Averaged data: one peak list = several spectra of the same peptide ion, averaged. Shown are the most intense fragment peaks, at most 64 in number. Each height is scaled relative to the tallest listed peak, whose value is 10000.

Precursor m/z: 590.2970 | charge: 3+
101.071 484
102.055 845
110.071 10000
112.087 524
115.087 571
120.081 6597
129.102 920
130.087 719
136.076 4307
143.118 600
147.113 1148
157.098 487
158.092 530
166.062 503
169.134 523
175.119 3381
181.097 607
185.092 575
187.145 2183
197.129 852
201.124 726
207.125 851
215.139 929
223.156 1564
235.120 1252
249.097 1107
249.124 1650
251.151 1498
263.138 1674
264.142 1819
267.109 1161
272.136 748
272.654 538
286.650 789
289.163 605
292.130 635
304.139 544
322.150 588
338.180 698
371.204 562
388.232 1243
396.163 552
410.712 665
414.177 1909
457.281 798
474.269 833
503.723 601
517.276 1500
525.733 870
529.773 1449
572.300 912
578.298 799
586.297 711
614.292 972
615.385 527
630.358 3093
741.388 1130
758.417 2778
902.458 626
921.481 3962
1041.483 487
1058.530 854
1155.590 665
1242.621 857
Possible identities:
1) FEHLSPHYQLEVNR - 99%
Mods: none
Share of listed intensity explained: 76%
Backbone bonds with an ion: 11 of 13
From protein: Phenylacetate-coenzyme A ligase (paaK, P76085)
Residues: 351-364
Taxon: Escherichia coli
Order not shown by the fragments: F1-H3
Assignments:
101.071 484 [imm(Q)]
102.055 845 [imm(E)]
110.071 10000 [imm(H)]
112.087 524 [imm(R-NH3)]
115.087 571 [n/a]
120.081 6597 [imm(F)]
129.102 920 [n/a]
130.087 719 [n/a]
136.076 4307 [imm(Y)]
143.118 600 [n/a]
147.113 1148 [n/a]
157.098 487 [internal SP-CO]
158.092 530 [y1-NH3]
166.062 503 [n/a]
169.134 523 [n/a]
175.119 3381 [y1]
181.097 607 [n/a]
185.092 575 [internal SP]
187.145 2183 [n/a]
197.129 852 [n/a]
201.124 726 [internal LS]
207.125 851 [internal PH-CO]
215.139 929 [n/a]
223.156 1564 [internal HL-CO]
235.120 1252 [internal PH]
249.097 1107 [internal EH-H2O]
249.124 1650 [a2]
251.151 1498 [internal HL]
263.138 1674 [n/a]
264.142 1819 [n/a]
267.109 1161 [internal EH]
272.136 748 [y2-NH3]
272.654 538 [n/a]
286.650 789 [n/a]
289.163 605 [y2]
292.130 635 [internal YQ]
304.139 544 [internal SPH-H2O]
322.150 588 [internal SPH]
338.180 698 [internal HLS]
371.204 562 [y3-NH3]
388.232 1243 [y3]
396.163 552 [b3-H2O]
410.712 665 [n/a]
414.177 1909 [b3]
457.281 798 [n/a]
474.269 833 [n/a]
503.723 601 [n/a]
517.276 1500 [y4]
525.733 870 [n/a]
529.773 1449 [y8++]
572.300 912 [n/a]
578.298 799 [y9++]
586.297 711 [a5]
614.292 972 [b5]
615.385 527 [n/a]
630.358 3093 [y5]
741.388 1130 [y6-NH3]
758.417 2778 [y6]
902.458 626 [n/a]
921.481 3962 [y7]
1041.483 487 [n/a]
1058.530 854 [y8]
1155.590 665 [y9]
1242.621 857 [y10]

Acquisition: The sample was obtained from Escherichia coli. The technique used to fragment the peptides was HCD.